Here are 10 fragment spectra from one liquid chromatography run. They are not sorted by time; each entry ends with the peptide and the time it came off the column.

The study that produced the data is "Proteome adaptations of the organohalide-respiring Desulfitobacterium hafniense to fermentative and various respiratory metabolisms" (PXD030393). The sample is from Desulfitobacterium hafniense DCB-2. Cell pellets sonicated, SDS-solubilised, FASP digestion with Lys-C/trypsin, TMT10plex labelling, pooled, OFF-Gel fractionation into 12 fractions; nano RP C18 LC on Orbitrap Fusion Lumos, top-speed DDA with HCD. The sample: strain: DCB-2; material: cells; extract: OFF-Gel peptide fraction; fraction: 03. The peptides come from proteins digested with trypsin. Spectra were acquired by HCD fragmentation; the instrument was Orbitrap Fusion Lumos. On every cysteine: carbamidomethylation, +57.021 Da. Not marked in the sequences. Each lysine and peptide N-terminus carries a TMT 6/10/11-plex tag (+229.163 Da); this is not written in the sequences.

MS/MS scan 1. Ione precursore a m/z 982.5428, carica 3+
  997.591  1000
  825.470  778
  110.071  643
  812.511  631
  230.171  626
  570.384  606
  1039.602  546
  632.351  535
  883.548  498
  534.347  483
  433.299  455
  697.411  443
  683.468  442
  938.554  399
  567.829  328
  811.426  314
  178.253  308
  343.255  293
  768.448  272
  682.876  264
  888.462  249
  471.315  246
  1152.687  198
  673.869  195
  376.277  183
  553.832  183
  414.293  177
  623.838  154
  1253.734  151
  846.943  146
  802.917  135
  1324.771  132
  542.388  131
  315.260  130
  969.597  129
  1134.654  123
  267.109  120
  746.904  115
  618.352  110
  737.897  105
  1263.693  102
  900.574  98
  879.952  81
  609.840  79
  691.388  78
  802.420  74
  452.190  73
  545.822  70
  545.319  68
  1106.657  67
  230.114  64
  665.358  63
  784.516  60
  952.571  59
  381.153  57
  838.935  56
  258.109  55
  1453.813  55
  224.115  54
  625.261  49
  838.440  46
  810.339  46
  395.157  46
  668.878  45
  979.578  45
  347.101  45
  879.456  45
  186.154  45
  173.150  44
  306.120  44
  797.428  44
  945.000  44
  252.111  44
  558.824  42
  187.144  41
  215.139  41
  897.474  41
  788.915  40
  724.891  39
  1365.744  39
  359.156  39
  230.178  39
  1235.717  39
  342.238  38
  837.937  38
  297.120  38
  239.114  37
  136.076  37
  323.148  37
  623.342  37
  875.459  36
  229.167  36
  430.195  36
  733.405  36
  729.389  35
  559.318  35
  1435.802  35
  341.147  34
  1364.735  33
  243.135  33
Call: IAGVLEANHETQEATLTLGAYTGK (confidence 0.99)
Annotation:
| m/z | ion |
|---|---|
| 110.071 | immonium H |
| 136.076 | immonium Y |
| 187.144 | int(TL-CO) |
| 215.139 | int(TL) |
| 224.115 | int(NH-CO) |
| 230.114 | int(TQ) |
| 230.171 | tag ion |
| 239.114 | int(HE-CO) |
| 243.135 | int(LE) |
| 252.111 | int(NH) |
| 258.109 | int(QE) |
| 267.109 | int(HE) |
| 315.260 | a1 |
| 323.148 | int(ANH) |
| 341.147 | int(ETQ-H2O) |
| 343.255 | b1 |
| 359.156 | int(ETQ) |
| 376.277 | y1 |
| 381.153 | int(NHE) |
| 414.293 | b2 |
| 430.195 | int(TQEA) |
| 433.299 | y2 |
| 452.190 | int(EANH) |
| 471.315 | b3 |
| 534.347 | y3 |
| 542.388 | a4 |
| 558.824 | b9-H2O++ |
| 559.318 | b9-NH3++ |
| 567.829 | b9++ |
| 570.384 | b4 |
| 623.342 | b10-H2O++ |
| 623.838 | b10-NH3++ |
| 632.351 | b10++ |
| 673.869 | b11-H2O++ |
| 682.876 | b11++ |
| 683.468 | b5 |
| 697.411 | y4 |
| 737.897 | b12-H2O++ |
| 746.904 | b12++ |
| 768.448 | y5 |
| 784.516 | a6 |
| 802.420 | b13-H2O++ |
| 802.917 | b13-NH3++ |
| 811.426 | b13++ |
| 812.511 | b6 |
| 825.470 | y6 |
| 837.937 | b14-H2O++ |
| 838.440 | b14-H2O++ isotope |
| 838.935 | b14-H2O++ 2nd isotope |
| 846.943 | b14++ |
| 883.548 | b7 |
| 888.462 | b15-H2O++ |
| 897.474 | b15++ |
| 938.554 | y7 |
| 945.000 | b16-H2O++ |
| 969.597 | a8 |
| 979.578 | b8-H2O |
| 997.591 | b8 |
| 1039.602 | y8 |
| 1106.657 | a9 |
| 1134.654 | b9 |
| 1152.687 | y9 |
| 1235.717 | y10-H2O |
| 1253.734 | y10 |
| 1263.693 | b10 |
| 1324.771 | y11 |
| 1364.735 | b11 |
| 1365.744 | b11 isotope |
| 1435.802 | y12-H2O |
| 1453.813 | y12 |
RT (min): 102.6

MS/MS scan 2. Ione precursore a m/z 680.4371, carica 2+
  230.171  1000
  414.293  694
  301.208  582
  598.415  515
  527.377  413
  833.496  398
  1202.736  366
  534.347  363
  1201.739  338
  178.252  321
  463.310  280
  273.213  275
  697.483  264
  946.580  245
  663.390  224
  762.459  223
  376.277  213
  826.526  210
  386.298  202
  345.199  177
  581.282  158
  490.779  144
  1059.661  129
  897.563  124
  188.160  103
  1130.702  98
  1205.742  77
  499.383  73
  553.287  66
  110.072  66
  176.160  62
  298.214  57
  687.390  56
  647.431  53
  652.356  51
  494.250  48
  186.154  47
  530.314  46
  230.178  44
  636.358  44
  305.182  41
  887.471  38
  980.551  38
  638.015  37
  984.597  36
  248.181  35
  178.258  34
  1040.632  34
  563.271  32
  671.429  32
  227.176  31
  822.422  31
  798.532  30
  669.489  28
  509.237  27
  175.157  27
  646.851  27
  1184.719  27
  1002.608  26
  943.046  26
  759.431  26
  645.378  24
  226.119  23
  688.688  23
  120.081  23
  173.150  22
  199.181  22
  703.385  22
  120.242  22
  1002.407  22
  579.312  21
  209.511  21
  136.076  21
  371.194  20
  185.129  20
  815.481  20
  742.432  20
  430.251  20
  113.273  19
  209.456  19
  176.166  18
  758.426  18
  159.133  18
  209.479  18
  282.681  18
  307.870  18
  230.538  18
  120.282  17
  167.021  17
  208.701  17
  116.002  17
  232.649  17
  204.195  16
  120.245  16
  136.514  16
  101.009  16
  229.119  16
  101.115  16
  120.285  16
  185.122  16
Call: ALIAVEASK (confidence 0.99)
Annotation:
| m/z | ion |
|---|---|
| 185.129 | int(IA) |
| 199.181 | int(LI-CO) |
| 227.176 | int(LI) |
| 229.119 | int(VE) |
| 230.171 | tag ion |
| 273.213 | a1 |
| 298.214 | int(LIA) |
| 301.208 | b1 |
| 371.194 | int(AVEA) |
| 376.277 | y1 |
| 386.298 | a2 |
| 414.293 | b2 |
| 463.310 | y2 |
| 499.383 | a3 |
| 527.377 | b3 |
| 534.347 | y3 |
| 598.415 | b4 |
| 645.378 | y4-H2O |
| 663.390 | y4 |
| 669.489 | a5 |
| 671.429 | parent-H2O++ |
| 697.483 | b5 |
| 762.459 | y5 |
| 798.532 | a6 |
| 815.481 | y6-H2O |
| 826.526 | b6 |
| 833.496 | y6 |
| 897.563 | b7 |
| 946.580 | y7 |
| 984.597 | b8 |
| 1059.661 | y8 |
RT (min): 85.7

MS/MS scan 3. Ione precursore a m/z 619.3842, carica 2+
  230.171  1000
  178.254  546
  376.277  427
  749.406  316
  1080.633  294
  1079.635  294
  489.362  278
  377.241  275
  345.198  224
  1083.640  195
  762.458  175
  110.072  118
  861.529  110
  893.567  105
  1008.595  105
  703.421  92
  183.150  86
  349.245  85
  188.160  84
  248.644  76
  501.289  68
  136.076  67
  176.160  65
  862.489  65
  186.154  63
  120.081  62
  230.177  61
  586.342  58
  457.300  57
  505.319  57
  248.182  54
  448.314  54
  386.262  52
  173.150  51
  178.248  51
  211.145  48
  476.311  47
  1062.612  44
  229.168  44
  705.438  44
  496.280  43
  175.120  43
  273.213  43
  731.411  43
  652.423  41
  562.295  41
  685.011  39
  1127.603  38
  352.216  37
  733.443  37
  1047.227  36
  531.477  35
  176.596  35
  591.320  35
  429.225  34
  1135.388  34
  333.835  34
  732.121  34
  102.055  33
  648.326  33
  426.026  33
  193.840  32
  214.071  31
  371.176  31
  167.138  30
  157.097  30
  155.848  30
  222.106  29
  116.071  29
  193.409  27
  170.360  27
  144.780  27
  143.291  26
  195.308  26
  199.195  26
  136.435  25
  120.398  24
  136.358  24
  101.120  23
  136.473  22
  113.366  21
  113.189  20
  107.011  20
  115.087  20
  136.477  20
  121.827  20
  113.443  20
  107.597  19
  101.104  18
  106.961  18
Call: FVGTDIK (confidence 0.90)
Annotation:
| m/z | ion |
|---|---|
| 120.081 | immonium F |
| 230.171 | tag ion |
| 349.245 | a1 |
| 376.277 | y1 |
| 377.241 | b1 |
| 448.314 | a2 |
| 476.311 | b2 |
| 489.362 | y2 |
| 705.438 | y4 |
| 749.406 | b5 |
| 762.458 | y5 |
| 861.529 | y6 |
| 862.489 | b6 |
RT (min): 83.2

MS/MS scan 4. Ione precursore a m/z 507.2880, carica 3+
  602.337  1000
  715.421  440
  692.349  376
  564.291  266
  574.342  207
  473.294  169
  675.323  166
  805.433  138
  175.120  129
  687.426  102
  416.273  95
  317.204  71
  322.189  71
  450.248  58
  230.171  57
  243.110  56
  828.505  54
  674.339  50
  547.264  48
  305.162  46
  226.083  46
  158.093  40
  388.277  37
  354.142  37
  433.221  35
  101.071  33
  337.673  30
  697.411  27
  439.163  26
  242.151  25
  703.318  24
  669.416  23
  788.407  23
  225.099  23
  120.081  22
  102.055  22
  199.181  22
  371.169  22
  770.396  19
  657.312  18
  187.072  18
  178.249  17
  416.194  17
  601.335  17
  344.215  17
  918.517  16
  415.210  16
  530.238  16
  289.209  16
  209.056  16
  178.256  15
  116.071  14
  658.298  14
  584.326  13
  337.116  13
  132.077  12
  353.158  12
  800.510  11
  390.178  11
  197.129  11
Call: SVGELLQNQFR (confidence 0.99)
Annotation:
| m/z | ion |
|---|---|
| 101.071 | immonium Q |
| 102.055 | immonium E |
| 120.081 | immonium F |
| 158.093 | y1-NH3 |
| 175.120 | y1 |
| 187.072 | int(GE) |
| 230.171 | tag ion |
| 242.151 | int(LQ) |
| 243.110 | int(QN) |
| 289.209 | a1 |
| 305.162 | y2-NH3 |
| 317.204 | b1 |
| 322.189 | y2 |
| 371.169 | int(QNQ) |
| 388.277 | a2 |
| 390.178 | int(NQF) |
| 416.273 | b2 |
| 433.221 | y3-NH3 |
| 450.248 | y3 |
| 473.294 | b3 |
| 547.264 | y4-NH3 |
| 564.291 | y4 |
| 574.342 | a4 |
| 584.326 | b4-H2O |
| 602.337 | b4 |
| 675.323 | y5-NH3 |
| 687.426 | a5 |
| 692.349 | y5 |
| 697.411 | b5-H2O |
| 715.421 | b5 |
| 788.407 | y6-NH3 |
| 800.510 | a6 |
| 805.433 | y6 |
| 828.505 | b6 |
| 918.517 | y7 |
RT (min): 93.3

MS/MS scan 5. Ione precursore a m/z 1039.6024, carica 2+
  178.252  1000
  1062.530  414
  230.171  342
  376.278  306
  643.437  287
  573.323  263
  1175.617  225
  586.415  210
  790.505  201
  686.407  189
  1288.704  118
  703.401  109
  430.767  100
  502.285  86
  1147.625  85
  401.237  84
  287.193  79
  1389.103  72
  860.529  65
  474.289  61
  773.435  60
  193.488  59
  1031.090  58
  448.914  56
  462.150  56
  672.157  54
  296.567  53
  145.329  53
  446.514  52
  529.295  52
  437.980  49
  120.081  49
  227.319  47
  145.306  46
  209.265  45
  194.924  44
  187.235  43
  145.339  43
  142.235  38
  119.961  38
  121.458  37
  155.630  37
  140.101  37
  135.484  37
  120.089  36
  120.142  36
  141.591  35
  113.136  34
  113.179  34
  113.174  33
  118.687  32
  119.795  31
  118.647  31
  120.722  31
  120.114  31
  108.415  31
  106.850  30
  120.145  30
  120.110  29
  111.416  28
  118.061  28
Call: GNTAISSSDLLFGPLK (confidence 0.99)
Annotation:
| m/z | ion |
|---|---|
| 120.081 | immonium F |
| 230.171 | tag ion |
| 287.193 | b1 |
| 376.278 | y1 |
| 401.237 | b2 |
| 474.289 | a3 |
| 502.285 | b3 |
| 573.323 | b4 |
| 586.415 | y3 |
| 643.437 | y4 |
| 686.407 | b5 |
| 773.435 | b6 |
| 790.505 | y5 |
| 1031.090 | parent-NH3++ |
| 1062.530 | b9 |
| 1147.625 | a10 |
| 1175.617 | b10 |
| 1288.704 | b11 |
RT (min): 110.0

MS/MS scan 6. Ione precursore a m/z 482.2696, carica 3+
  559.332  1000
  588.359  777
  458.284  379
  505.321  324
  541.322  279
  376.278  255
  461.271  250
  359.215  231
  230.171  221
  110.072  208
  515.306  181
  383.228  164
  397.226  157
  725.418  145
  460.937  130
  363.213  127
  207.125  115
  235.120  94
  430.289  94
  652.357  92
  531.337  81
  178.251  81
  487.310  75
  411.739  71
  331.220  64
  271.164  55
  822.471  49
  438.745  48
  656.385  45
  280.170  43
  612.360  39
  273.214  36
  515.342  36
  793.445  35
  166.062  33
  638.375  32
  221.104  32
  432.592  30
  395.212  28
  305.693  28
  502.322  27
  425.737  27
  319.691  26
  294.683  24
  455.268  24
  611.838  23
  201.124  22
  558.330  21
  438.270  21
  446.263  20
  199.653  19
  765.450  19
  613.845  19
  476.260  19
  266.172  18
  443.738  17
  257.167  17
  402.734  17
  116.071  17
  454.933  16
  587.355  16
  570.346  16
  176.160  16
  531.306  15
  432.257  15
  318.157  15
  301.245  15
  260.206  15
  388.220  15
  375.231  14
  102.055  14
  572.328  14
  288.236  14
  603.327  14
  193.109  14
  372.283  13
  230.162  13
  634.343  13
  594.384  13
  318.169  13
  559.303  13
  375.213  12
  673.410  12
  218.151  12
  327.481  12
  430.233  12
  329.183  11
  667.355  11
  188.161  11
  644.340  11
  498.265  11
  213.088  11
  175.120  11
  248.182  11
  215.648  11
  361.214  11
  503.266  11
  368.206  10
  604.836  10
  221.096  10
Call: EVTPHM[Oxidation]EK (confidence 0.99)
Annotation:
| m/z | ion |
|---|---|
| 102.055 | immonium E |
| 110.072 | immonium H |
| 201.124 | int(VT) |
| 207.125 | int(PH-CO) |
| 230.171 | tag ion |
| 235.120 | int(PH) |
| 318.169 | y3-NH3++ |
| 331.220 | a1 |
| 359.215 | b1 |
| 363.213 | y4-CH4SO++ |
| 376.278 | y1 |
| 388.220 | b5-H2O++ |
| 395.212 | y4++ |
| 397.226 | b5++ |
| 411.739 | y5-CH4SO++ |
| 430.289 | a2 |
| 443.738 | y5++ |
| 458.284 | b2 |
| 460.937 | parent-CH4SO+++ |
| 487.310 | y2-H2O |
| 505.321 | y2 |
| 531.337 | a3 |
| 541.322 | b3-H2O |
| 559.332 | b3 |
| 588.359 | y3-CH4SO |
| 634.343 | y3-H2O |
| 638.375 | b4-H2O |
| 652.357 | y3 |
| 656.385 | b4 |
| 725.418 | y4-CH4SO |
| 765.450 | a5 |
| 793.445 | b5 |
| 822.471 | y5-CH4SO |
RT (min): 49.4

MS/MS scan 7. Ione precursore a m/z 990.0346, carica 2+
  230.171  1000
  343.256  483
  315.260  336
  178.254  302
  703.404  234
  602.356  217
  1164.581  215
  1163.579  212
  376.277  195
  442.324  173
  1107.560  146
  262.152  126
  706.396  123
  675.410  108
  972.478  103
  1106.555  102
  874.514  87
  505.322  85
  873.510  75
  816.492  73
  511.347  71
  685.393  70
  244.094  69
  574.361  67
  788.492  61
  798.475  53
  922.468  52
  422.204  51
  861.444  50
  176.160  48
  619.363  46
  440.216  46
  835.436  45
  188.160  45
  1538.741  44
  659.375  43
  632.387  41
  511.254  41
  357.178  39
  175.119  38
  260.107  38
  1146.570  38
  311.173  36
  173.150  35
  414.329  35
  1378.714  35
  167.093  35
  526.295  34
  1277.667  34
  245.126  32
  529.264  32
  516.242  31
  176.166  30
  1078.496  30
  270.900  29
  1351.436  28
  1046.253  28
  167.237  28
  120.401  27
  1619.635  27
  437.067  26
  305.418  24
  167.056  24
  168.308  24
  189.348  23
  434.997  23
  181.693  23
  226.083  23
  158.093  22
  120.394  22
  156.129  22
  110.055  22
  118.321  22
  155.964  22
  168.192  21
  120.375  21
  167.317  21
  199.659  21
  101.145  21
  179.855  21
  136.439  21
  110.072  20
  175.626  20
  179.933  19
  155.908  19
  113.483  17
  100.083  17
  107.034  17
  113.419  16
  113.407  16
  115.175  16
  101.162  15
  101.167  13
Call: IVCTIGPSSESNEK (confidence 0.99)
Annotation:
| m/z | ion |
|---|---|
| 226.083 | int(NE-H2O) |
| 230.171 | tag ion |
| 244.094 | int(NE) |
| 260.107 | int(VC) |
| 315.260 | a1 |
| 343.256 | b1 |
| 376.277 | y1 |
| 414.329 | a2 |
| 442.324 | b2 |
| 505.322 | y2 |
| 574.361 | a3 |
| 602.356 | b3 |
| 619.363 | y3 |
| 675.410 | a4 |
| 685.393 | b4-H2O |
| 703.404 | b4 |
| 706.396 | y4 |
| 788.492 | a5 |
| 798.475 | b5-H2O |
| 816.492 | b5 |
| 835.436 | y5 |
| 873.510 | b6 |
| 922.468 | y6 |
| 1106.555 | y8 |
| 1163.579 | y9 |
| 1164.581 | y9 isotope |
RT (min): 78.7

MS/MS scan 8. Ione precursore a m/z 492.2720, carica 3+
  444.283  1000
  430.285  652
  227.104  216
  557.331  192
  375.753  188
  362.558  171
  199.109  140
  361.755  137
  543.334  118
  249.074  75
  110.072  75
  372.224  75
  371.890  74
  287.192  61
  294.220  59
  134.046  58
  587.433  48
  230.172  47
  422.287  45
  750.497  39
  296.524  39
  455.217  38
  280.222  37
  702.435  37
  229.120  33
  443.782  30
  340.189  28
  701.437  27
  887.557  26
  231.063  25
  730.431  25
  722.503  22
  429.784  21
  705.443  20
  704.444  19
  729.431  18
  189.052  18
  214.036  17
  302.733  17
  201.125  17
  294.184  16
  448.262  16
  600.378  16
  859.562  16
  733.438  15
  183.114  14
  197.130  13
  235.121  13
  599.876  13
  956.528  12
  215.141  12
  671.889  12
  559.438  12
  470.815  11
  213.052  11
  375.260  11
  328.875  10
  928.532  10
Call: KYHPEIDD (confidence 0.99)
Annotation:
| m/z | ion |
|---|---|
| 110.072 | immonium H |
| 134.046 | y1 |
| 199.109 | int(PE-CO) |
| 201.125 | int(ID-CO) |
| 227.104 | int(PE) |
| 229.120 | int(ID) |
| 230.172 | tag ion |
| 231.063 | y2-H2O |
| 235.121 | int(HP) |
| 249.074 | y2 |
| 294.220 | b1++ |
| 340.189 | int(PEI) |
| 375.753 | b2++ |
| 444.283 | b3++ |
| 455.217 | int(PEID) |
| 557.331 | b5++ |
| 559.438 | a1 |
| 587.433 | b1 |
| 722.503 | a2 |
| 750.497 | b2 |
| 859.562 | a3 |
| 887.557 | b3 |
RT (min): 60.2

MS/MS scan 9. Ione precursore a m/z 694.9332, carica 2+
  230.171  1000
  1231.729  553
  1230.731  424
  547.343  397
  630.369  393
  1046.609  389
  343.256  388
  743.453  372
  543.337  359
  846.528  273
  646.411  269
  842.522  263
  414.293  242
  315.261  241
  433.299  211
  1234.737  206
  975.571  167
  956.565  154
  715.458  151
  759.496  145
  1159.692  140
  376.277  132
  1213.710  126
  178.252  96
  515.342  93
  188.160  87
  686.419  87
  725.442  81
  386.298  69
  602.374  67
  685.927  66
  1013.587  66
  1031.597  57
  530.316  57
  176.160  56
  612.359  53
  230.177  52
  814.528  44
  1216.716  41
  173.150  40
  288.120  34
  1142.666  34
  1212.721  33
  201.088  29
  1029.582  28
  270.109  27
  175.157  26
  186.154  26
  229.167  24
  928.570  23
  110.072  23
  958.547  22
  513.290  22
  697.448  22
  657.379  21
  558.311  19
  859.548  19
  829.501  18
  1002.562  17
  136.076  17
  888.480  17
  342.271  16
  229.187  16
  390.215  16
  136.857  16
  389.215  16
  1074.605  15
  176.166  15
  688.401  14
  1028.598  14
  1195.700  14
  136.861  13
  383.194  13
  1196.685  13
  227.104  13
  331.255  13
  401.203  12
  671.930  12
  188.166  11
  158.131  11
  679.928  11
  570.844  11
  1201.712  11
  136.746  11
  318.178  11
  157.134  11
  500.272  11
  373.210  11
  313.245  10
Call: LAESLVNGK (confidence 0.99)
Annotation:
| m/z | ion |
|---|---|
| 201.088 | int(AE) |
| 230.171 | tag ion |
| 270.109 | int(AES-H2O) |
| 288.120 | int(AES) |
| 315.261 | a1 |
| 343.256 | b1 |
| 376.277 | y1 |
| 386.298 | a2 |
| 401.203 | int(AESL) |
| 414.293 | b2 |
| 433.299 | y2 |
| 515.342 | a3 |
| 530.316 | y3-NH3 |
| 543.337 | b3 |
| 547.343 | y3 |
| 602.374 | a4 |
| 612.359 | b4-H2O |
| 630.369 | b4 |
| 646.411 | y4 |
| 685.927 | parent-H2O++ |
| 686.419 | parent-NH3++ |
| 715.458 | a5 |
| 725.442 | b5-H2O |
| 743.453 | b5 |
| 759.496 | y5 |
| 814.528 | a6 |
| 829.501 | y6-NH3 |
| 842.522 | b6 |
| 846.528 | y6 |
| 928.570 | a7 |
| 956.565 | b7 |
| 958.547 | y7-NH3 |
| 975.571 | y7 |
| 1013.587 | b8 |
| 1028.598 | y8-H2O |
| 1029.582 | y8-NH3 |
| 1046.609 | y8 |
RT (min): 84.7

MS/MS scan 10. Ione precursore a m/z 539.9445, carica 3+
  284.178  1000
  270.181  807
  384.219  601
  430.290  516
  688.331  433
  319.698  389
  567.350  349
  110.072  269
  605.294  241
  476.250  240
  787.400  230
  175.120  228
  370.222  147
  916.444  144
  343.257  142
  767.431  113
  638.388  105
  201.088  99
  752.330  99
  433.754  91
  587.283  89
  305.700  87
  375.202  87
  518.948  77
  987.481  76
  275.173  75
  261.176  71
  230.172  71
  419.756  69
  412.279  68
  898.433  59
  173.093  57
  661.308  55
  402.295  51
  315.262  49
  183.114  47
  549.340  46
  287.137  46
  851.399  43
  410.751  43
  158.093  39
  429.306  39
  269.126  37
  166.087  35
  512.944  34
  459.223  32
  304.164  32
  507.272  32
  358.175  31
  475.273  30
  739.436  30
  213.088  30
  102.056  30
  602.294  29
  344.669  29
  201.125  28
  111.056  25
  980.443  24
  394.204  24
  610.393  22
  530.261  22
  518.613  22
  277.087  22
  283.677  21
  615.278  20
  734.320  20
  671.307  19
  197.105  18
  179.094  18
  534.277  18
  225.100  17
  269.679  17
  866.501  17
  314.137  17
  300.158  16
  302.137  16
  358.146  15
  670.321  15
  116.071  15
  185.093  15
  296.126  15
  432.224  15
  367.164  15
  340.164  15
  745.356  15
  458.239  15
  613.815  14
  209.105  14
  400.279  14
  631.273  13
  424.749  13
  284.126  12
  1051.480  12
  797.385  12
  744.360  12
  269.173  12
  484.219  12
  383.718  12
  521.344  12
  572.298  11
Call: LSHAEVM[Oxidation]ETAER (confidence 0.99)
Annotation:
| m/z | ion |
|---|---|
| 102.056 | immonium E |
| 110.072 | immonium H |
| 158.093 | y1-NH3 |
| 173.093 | int(TA) |
| 175.120 | y1 |
| 197.105 | int(SH-CO) |
| 201.088 | int(AE) |
| 209.105 | int(HA) |
| 225.100 | int(SH) |
| 230.172 | tag ion |
| 275.173 | b3-H2O++ |
| 277.087 | int(M[Oxidation]E) |
| 284.126 | int(ETA-H2O) |
| 284.178 | b3++ |
| 287.137 | y2-NH3 |
| 300.158 | int(AEV) |
| 302.137 | int(ETA) |
| 304.164 | y2 |
| 315.262 | a1 |
| 319.698 | b4++ |
| 343.257 | b1 |
| 358.175 | y3-NH3 |
| 375.202 | y3 |
| 384.219 | b5++ |
| 402.295 | a2 |
| 412.279 | b2-H2O |
| 424.749 | b6-H2O++ |
| 430.290 | b2 |
| 433.754 | b6++ |
| 458.239 | y4-H2O |
| 459.223 | y4-NH3 |
| 476.250 | y4 |
| 507.272 | b7++ |
| 518.613 | parent-CH4SO+++ |
| 549.340 | b3-H2O |
| 567.350 | b3 |
| 587.283 | y5-H2O |
| 605.294 | y5 |
| 610.393 | a4 |
| 638.388 | b4 |
| 688.331 | y6-CH4SO |
| 734.320 | y6-H2O |
| 739.436 | a5 |
| 752.330 | y6 |
| 767.431 | b5 |
| 787.400 | y7-CH4SO |
| 851.399 | y7 |
| 866.501 | b6 |
| 916.444 | y8-CH4SO |
| 980.443 | y8 |
| 987.481 | y9-CH4SO |
| 1051.480 | y9 |
RT (min): 53.4